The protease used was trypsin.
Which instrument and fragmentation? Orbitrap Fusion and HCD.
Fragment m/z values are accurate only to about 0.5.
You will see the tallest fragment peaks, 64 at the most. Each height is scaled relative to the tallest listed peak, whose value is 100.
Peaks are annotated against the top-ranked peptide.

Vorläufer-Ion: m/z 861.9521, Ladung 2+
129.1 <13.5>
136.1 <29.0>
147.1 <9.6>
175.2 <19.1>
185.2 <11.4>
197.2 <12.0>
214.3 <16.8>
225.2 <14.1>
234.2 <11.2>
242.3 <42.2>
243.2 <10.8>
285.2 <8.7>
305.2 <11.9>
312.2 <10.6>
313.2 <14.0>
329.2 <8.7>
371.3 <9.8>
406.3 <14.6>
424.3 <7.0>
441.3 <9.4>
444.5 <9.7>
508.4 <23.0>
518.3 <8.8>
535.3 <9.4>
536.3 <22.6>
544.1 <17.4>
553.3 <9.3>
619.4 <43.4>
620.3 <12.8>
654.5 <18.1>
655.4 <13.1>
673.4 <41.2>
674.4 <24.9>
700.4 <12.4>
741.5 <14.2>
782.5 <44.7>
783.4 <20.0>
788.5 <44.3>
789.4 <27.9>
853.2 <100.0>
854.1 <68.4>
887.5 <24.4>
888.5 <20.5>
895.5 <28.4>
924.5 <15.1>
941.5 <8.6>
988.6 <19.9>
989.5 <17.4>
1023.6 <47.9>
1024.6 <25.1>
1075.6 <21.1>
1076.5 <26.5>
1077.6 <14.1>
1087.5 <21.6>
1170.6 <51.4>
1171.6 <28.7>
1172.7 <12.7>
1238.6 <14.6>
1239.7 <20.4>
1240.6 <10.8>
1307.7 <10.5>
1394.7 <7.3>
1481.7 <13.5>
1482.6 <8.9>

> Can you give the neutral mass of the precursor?
Computed: 1721.890 Da. Method: (m/z − 1.00728) × 2.

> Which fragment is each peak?
853.2 parent-H2O++
1170.6 y9
1023.6 y8
782.5 y6
619.4 y5
242.3 b2
136.1 imm Y
1171.6 y9 isotope
895.5 y7
1076.5 a9
1024.6 y8 isotope
536.3 b5-NH3
1087.5 b9-NH3
783.4 y6 isotope
175.2 y1
654.5 y10++
214.3 a2
924.5 b8-NH3
741.5 y12++
225.2 b2-NH3
1481.7 y12
620.3 y5 isotope
700.4 b6
312.2 b3-NH3
1307.7 y10
535.3 b5-H2O
553.3 b5
1482.6 y12 isotope
329.2 b3
941.5 b8
1394.7 y11

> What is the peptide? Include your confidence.
QLSSHFQIYPFSLR (prob. 0.99)

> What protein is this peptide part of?
Ethanolaminephosphotransferase 1 (SELENOI, Q9C0D9), residues 368 to 381.

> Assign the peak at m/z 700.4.
At m/z 700.4 the ion is b6, which denotes the first 6 residues (QLSSHF), charge 1+.

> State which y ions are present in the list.
y1, y5, y6, y7, y8, y9, y10, y11 and y12.